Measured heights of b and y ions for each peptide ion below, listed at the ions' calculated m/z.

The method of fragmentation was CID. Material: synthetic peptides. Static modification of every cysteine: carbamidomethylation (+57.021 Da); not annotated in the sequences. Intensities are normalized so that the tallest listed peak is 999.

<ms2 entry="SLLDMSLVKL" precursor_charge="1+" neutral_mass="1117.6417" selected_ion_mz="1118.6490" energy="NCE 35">
<mz>314.207 359.265 429.234 472.349 559.381 560.275 647.307 690.422 760.391 805.449 859.459 918.533 987.554 1031.617</mz>
<intensity>67 44 377 111 222 244 377 666 733 333 999 178 377 67</intensity>
<ion>"b3" "y3" "b4" "y4" "y5" "b5" "b6" "y6" "b7" "y7" "b8" "y8" "b9" "y9"</ion>
</ms2>

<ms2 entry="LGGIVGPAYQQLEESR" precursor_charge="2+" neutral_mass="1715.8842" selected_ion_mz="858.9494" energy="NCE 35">
<mz>262.151 341.218 391.194 440.287 497.308 520.236 610.799 633.320 639.310 665.398 688.844 745.386 761.379 773.897 802.407 828.461 889.437 956.520 1052.501 1084.579 1123.538 1197.663 1220.591 1277.612 1326.705 1376.680 1455.748 1542.780</mz>
<intensity>20 40 40 110 70 60 90 50 120 20 330 40 70 60 30 70 140 40 130 30 30 50 569 999 40 200 30 10</intensity>
<ion>"y2" "b4" "y3" "b5" "b6" "y4" "y10++" "y5" "y11++" "b8" "y12++" "y13++" "y6" "y14++" "y15++" "b9" "y7" "b10" "y8" "b11" "y9" "b12" "y10" "y11" "b13" "y12" "b14" "b15"</ion>
</ms2>

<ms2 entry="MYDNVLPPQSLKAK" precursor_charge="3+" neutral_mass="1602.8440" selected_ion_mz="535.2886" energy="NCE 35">
<mz>218.150 295.111 386.240 410.138 434.766 459.329 491.308 524.181 540.842 546.361 597.864 623.249 655.377 674.420 693.858 729.376 736.333 736.909 771.472 868.525 981.609</mz>
<intensity>20 100 30 70 599 20 410 160 20 60 80 240 709 40 50 40 150 999 90 250 10</intensity>
<ion>"y2" "b2" "y7++" "b3" "y8++" "y4" "y9++" "b4" "y10++" "y5" "y11++" "b5" "y12++" "y6" "b12++" "b13++" "b6" "y13++" "y7" "y8" "y9"</ion>
</ms2>

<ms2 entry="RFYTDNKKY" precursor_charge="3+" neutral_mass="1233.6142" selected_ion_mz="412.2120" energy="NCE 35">
<mz>182.081 276.661 310.176 334.174 342.161 438.271 527.277 552.314 568.288 667.341 683.315 797.358 925.453</mz>
<intensity>60 999 40 20 10 50 90 30 50 20 519 10 40</intensity>
<ion>"y1" "y4++" "y2" "y5++" "b5++" "y3" "b8++" "y4" "b4" "y5" "b5" "b6" "b7"</ion>
</ms2>

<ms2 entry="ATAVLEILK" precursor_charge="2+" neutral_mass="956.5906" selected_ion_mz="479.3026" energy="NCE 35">
<mz>147.113 173.092 244.129 260.197 343.198 373.281 393.260 443.784 456.282 502.324 585.324 615.408 698.408 714.476 785.513 811.492 886.561</mz>
<intensity>40 240 60 50 260 50 90 100 210 270 40 679 50 390 999 140 10</intensity>
<ion>"y1" "b2" "b3" "y2" "b4" "y3" "y7++" "y8++" "b5" "y4" "b6" "y5" "b7" "y6" "y7" "b8" "y8"</ion>
</ms2>

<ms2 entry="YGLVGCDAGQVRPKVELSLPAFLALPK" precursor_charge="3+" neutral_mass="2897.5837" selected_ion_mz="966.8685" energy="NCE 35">
<mz>334.176 357.250 428.287 433.245 485.310 528.826 541.371 585.368 638.809 649.890 650.297 687.335 688.439 699.424 751.383 759.476 763.471 765.324 800.917 811.998 836.361 856.529 865.438 890.048 893.382 921.980 939.582 1003.612 1021.441 1032.122 1056.645 1067.641 1070.565 1106.083 1120.509 1125.154 1169.729 1179.617 1205.170 1233.681 1271.678 1276.610 1283.215 1298.772 1328.220 1339.757 1368.267 1373.663 1376.746 1397.840 1501.758 1622.988 1729.869</mz>
<intensity>80 20 30 40 20 30 20 30 30 30 30 50 70 30 50 50 20 90 70 110 80 599 150 170 210 70 280 70 130 200 150 380 50 100 60 210 110 180 120 999 190 150 80 80 519 20 20 20 50 40 10 20 10</intensity>
<ion>"b3" "y3" "y4" "b4" "y9++" "y10++" "y5" "y11++" "b12++" "y12++" "b6" "b13++" "y6" "y13++" "b14++" "y7" "y14++" "b7" "b15++" "y15++" "b8" "y8" "b16++" "y16++" "b9" "b17++" "y17++" "y18++" "b10" "y19++" "y10" "y20++" "b20++" "b21++" "b11" "y21++" "y11" "b22++" "y22++" "y23++" "b24++" "b12" "y24++" "y12" "b25++" "y25++" "y26++" "b13" "b26++" "y13" "b14" "y15" "b16"</ion>
</ms2>

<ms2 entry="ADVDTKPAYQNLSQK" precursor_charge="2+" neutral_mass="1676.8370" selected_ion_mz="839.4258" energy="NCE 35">
<mz>362.203 401.167 440.730 502.214 524.775 589.330 630.309 639.346 696.859 717.389 746.394 798.399 803.907 880.452 951.489 961.463 1048.542 1089.521 1176.637 1277.685 1316.648 1392.712 1403.680 1531.739</mz>
<intensity>20 10 20 100 40 60 30 220 40 40 360 50 30 50 30 20 999 20 70 30 30 10 20 20</intensity>
<ion>"y3" "b4" "y7++" "b5" "y9++" "y5" "b6" "y11++" "y12++" "y6" "y13++" "b8" "y14++" "y7" "y8" "b9" "y9" "b10" "y10" "y11" "b12" "y12" "b13" "b14"</ion>
</ms2>

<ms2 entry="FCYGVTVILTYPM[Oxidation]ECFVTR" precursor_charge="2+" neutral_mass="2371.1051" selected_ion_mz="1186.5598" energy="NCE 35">
<mz>375.235 471.170 627.260 682.334 716.834 728.307 811.377 822.910 827.376 873.434 922.968 940.460 951.479 958.412 1033.010 1053.544 1055.465 1113.026 1154.591 1218.528 1317.655 1319.576 1414.708 1432.660 1545.744 1561.743 1644.812 1690.786 1745.860 1901.950</mz>
<intensity>10 20 50 20 10 30 50 50 40 60 160 80 20 30 20 120 999 30 450 589 130 490 60 490 390 20 50 10 80 20</intensity>
<ion>"y3" "b3" "b5" "y5" "y11++" "b6" "y6" "y13++" "b7" "y14++" "y15++" "b8" "y16++" "y7" "y17++" "b9" "y8" "y18++" "b10" "y9" "b11" "y10" "b12" "y11" "y12" "b13" "y13" "b14" "y14" "y16"</ion>
</ms2>

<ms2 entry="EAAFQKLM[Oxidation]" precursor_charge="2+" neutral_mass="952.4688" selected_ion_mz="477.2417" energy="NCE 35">
<mz>166.053 201.087 272.124 279.137 341.683 377.202 394.719 407.232 412.720 419.193 535.291 547.251 675.346 682.359 753.396 788.430</mz>
<intensity>180 60 70 120 470 230 20 909 40 60 999 30 10 250 190 80</intensity>
<ion>"y1" "b2" "b3" "y2" "y5++" "y6++" "b7++" "y3" "y7++" "b4" "y4" "b5" "b6" "y5" "y6" "b7"</ion>
</ms2>

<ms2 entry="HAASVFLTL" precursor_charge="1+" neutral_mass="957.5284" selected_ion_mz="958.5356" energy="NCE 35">
<mz>280.140 367.172 466.241 493.302 613.309 679.403 726.393 750.440 827.441</mz>
<intensity>20 20 150 10 370 10 999 30 939</intensity>
<ion>"b3" "b4" "b5" "y4" "b6" "y6" "b7" "y7" "b8"</ion>
</ms2>

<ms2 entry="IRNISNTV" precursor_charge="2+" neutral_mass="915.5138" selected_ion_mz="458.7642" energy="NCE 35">
<mz>219.134 249.163 270.192 333.177 384.235 400.225 402.222 420.209 497.319 533.293 584.352 647.336 698.394 799.442</mz>
<intensity>80 10 20 30 40 999 80 130 240 30 70 10 160 260</intensity>
<ion>"y2" "b4++" "b2" "y3" "b3" "b7++" "y7++" "y4" "b4" "y5" "b5" "y6" "b6" "b7"</ion>
</ms2>

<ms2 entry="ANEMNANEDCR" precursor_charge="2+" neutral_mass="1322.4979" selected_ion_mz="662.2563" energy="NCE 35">
<mz>315.130 335.150 439.675 446.170 450.177 505.195 560.213 569.716 579.219 626.738 631.250 693.262 745.293 764.299 874.336 878.342 989.363 1009.383 1138.425 1149.394</mz>
<intensity>250 430 10 170 400 30 220 300 380 110 240 889 90 629 100 999 220 470 160 40</intensity>
<ion>"b3" "y2" "y7++" "b4" "y3" "y8++" "b5" "y9++" "y4" "y10++" "b6" "y5" "b7" "y6" "b8" "y7" "b9" "y8" "y9" "b10"</ion>
</ms2>

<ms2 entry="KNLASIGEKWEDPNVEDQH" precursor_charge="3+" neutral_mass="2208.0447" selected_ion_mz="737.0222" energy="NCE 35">
<mz>243.145 284.135 314.195 356.229 399.162 419.688 427.266 477.202 514.298 528.205 541.723 564.314 627.273 628.835 634.763 684.404 686.349 698.810 741.316 763.331 791.842 813.446 838.369 841.431 848.384 891.900 905.952 927.419 941.541 953.396 963.466 983.961 1027.495 1040.982 1082.438 1256.663 1268.518 1371.690</mz>
<intensity>30 60 20 20 40 100 50 20 40 80 20 70 150 120 40 50 689 60 20 10 170 120 999 160 70 190 90 180 110 170 759 140 280 639 90 20 80 100</intensity>
<ion>"b2" "y2" "b6++" "b3" "y3" "y7++" "b4" "y8++" "b5" "y4" "y9++" "b10++" "y5" "b11++" "y10++" "b7" "b12++" "y11++" "y6" "y12++" "y13++" "b8" "y7" "b15++" "y14++" "y15++" "b16++" "y16++" "b9" "y8" "b17++" "y17++" "b18++" "y18++" "y9" "b11" "y10" "b12"</ion>
</ms2>

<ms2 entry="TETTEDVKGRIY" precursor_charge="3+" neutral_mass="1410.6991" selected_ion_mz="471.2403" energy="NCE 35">
<mz>182.081 231.098 332.145 368.229 425.743 451.266 452.717 490.264 508.288 540.788 591.312 655.833 677.262</mz>
<intensity>20 180 10 519 30 30 20 20 30 70 999 70 40</intensity>
<ion>"y1" "b2" "b3" "y6++" "y7++" "y3" "b8++" "y8++" "y4" "y9++" "y10++" "y11++" "b6"</ion>
</ms2>